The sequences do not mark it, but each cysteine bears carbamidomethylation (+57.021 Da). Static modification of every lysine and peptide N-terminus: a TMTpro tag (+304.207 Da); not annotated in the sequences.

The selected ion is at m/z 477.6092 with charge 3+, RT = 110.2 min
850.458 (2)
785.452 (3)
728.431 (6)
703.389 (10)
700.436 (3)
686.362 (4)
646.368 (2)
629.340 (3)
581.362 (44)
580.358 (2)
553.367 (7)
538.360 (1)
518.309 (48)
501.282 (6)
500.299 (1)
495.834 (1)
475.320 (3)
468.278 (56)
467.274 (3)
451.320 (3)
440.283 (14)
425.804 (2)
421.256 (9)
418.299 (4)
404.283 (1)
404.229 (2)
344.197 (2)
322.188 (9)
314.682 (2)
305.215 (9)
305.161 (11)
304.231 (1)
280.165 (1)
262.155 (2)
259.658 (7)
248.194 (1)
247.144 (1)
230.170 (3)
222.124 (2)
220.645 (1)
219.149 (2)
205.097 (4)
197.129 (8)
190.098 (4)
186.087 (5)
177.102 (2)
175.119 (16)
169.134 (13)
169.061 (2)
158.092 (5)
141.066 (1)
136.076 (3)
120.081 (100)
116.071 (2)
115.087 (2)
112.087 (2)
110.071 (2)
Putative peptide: YLFGQPVFR
Match confidence: high, 99%
Modified residues: only the fixed ones
Formula: C64[13C]7H104N14[15N]2O15
Monoisotopic mass: 1429.8043 Da
Precursor error: +1.1 ppm
Intensity explained: 90%
Cleavages seen: 8 of 8
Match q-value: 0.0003
Protein's organism: Homo sapiens
Order not fixed by the main ion series: none
Fragment matches:
  175.119 y1
  322.188 y2
  421.256 y3
  518.309 y4
  259.658 y4^2
  646.368 y5
  703.389 y6
  850.458 y7
  468.278 b1
  581.362 b2
  728.431 b3
  785.452 b4
  158.092 y1-NH3
  305.161 y2-NH3
  404.229 y3-NH3
  500.299 y4-H2O
  501.282 y4-NH3
  629.340 y5-NH3
  686.362 y6-NH3
  440.283 a1
  553.367 a2
  700.436 a3
  169.134 int. PV-CO
  177.102 int. FG-CO
  186.087 int. GQ
  197.129 int. PV
  205.097 int. FG
  219.149 int. VF-CO
  247.144 int. VF
  344.197 int. PVF
  112.087 imm R-NH3
  120.081 imm F
  136.076 imm Y
  305.215 tag ion

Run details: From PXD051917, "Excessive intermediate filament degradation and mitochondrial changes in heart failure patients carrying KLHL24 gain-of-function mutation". Taxonomy: Homo sapiens. Digestion of the proteins employed trypsin. MS/MS on Orbitrap Exploris 480, fragmentation by HCD.